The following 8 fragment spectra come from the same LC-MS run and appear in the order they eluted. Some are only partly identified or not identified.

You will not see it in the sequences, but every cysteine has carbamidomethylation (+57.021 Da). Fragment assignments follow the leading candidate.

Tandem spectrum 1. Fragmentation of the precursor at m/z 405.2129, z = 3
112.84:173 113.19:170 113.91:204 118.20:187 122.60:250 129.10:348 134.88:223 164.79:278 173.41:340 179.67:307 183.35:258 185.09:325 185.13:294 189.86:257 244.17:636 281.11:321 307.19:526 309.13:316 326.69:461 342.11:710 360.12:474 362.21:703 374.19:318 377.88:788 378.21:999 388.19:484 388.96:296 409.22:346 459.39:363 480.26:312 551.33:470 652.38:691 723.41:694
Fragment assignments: 129.10: y1-H2O, 244.17: y2, 326.69: y6^2, 360.12: b3-H2O, 362.21: y7^2, 551.33: y5, 652.38: y6, 723.41: y7
Best candidate: ETM[Oxidation]LATGHLPK
Estimated confidence: 90%

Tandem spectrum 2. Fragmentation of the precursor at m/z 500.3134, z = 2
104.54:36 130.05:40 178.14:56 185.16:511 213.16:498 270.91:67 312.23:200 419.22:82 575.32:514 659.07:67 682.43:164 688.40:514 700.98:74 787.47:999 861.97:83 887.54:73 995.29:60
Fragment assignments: 185.16: a2, 213.16: b2, 312.23: b3, 419.22: y5, 575.32: y7, 688.40: y8, 787.47: y9
Best candidate: IVVIGVGSGAK
Estimated confidence: 90%

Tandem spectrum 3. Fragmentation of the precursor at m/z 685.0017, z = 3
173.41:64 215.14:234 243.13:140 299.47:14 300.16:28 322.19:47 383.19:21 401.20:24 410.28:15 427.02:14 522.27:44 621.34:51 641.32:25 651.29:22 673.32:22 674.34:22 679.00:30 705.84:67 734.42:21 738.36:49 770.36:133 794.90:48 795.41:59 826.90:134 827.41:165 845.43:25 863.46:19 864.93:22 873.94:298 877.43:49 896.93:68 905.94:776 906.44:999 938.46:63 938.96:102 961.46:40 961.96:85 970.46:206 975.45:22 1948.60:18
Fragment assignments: 215.14: a2, 243.13: b2, 300.16: b3, 322.19: y2, 383.19: b4-H2O, 401.20: b4, 522.27: y4, 621.34: y5, 641.32: y10^2, 651.29: b11-H2O^2, 679.00: prec-H2O^3, 705.84: y11^2, 734.42: y6, 738.36: y12-CH4SO^2, 770.36: y12^2, 794.90: y13-CH4SO^2, 795.41: y13-CH4SO^2 M+1, 826.90: y13^2, 827.41: y13^2 M+1, 845.43: y14-CH4SO^2, 863.46: y7, 873.94: y15-CH4SO^2, 877.43: y14^2, 896.93: y15-H2O^2, 905.94: y15^2, 906.44: y15^2 M+1, 938.46: y16-CH4SO^2, 938.96: y16-CH4SO^2 M+1, 961.46: y8-NH3, 970.46: y16^2
Best candidate: LEGTLEEM[Oxidation]RDELVAEFR
Estimated confidence: 99%

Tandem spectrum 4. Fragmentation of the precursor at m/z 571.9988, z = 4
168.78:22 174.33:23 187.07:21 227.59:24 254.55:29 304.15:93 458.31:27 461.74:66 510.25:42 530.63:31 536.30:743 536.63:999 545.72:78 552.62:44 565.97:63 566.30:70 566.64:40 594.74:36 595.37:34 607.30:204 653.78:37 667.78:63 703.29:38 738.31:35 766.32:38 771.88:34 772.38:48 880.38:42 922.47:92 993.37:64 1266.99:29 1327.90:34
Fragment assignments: 304.15: y5^2, 510.25: y4, 545.72: b8^2, 607.30: y5, 667.78: b10^2, 703.29: b11^2, 766.32: b13-H2O^2, 880.38: y8, 993.37: b7
Best candidate: YMHHYNM[Oxidation]PPFASGEPGFMR
Estimated confidence: 50%
Competing matches: YM[Oxidation]HHYNMPPFASGEPGFMR (40%)

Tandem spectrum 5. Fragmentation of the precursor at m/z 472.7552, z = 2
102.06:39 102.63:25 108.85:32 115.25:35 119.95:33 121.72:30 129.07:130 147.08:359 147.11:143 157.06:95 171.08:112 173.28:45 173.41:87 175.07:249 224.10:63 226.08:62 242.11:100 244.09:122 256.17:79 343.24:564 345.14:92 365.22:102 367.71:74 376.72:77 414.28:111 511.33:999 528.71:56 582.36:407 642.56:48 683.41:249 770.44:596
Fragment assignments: 147.08: a2, 147.11: y1, 157.06: b2-H2O, 175.07: b2, 244.09: b3-H2O, 256.17: y5^2, 343.24: y3, 345.14: b4-H2O, 365.22: int(PAPV), 376.72: y8-H2O^2, 414.28: y4, 511.33: y5, 582.36: y6, 683.41: y7, 770.44: y8
Best candidate: SSSTAPAPVK
Estimated confidence: 99%

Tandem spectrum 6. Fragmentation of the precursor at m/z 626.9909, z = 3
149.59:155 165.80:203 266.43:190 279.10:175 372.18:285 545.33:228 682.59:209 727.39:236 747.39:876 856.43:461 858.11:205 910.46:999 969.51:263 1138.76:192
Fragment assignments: 372.18: int(LEE), 545.33: y5, 727.39: b6, 747.39: y7, 856.43: b7, 910.46: y8, 969.51: b8
Best candidate: LLEELEEIYSDLDGLK
Estimated confidence: 90%

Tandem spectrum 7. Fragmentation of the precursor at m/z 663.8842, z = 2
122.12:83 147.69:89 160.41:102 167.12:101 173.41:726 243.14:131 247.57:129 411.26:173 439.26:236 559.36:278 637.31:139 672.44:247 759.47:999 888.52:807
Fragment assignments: 243.14: int(IE), 411.26: a4, 439.26: b4, 559.36: y5, 672.44: y6, 759.47: y7, 888.52: y8
Best candidate: [Gln->pyro-Glu]-QTIIESLTAIVR
Estimated confidence: 90%

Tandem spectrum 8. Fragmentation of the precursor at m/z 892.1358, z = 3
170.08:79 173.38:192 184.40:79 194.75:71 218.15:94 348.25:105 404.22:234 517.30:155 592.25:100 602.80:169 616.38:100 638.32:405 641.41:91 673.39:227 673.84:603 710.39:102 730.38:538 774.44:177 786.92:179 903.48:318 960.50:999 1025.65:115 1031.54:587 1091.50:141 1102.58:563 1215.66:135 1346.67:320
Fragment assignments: 218.15: y2, 404.22: y4, 517.30: y5, 616.38: y6, 673.39: y7, 774.44: y8, 903.48: y9, 960.50: y10, 1031.54: y11, 1091.50: b11, 1102.58: y12, 1215.66: y13, 1346.67: b14
Best candidate: GSDSSANPYLVLAALLAAGETGVIGEAK
Estimated confidence: 90%

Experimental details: Organism(s): Ferrimicrobium acidiphilum DSM 19497. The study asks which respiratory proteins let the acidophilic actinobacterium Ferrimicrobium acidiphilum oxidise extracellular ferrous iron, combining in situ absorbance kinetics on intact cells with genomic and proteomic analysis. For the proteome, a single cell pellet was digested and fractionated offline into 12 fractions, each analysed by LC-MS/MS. Conditions of this sample: strain: DSM 19497; material: cells. Protein cleavage by trypsin. Mass spectrometer Orbitrap Fusion, fragmentation HCD.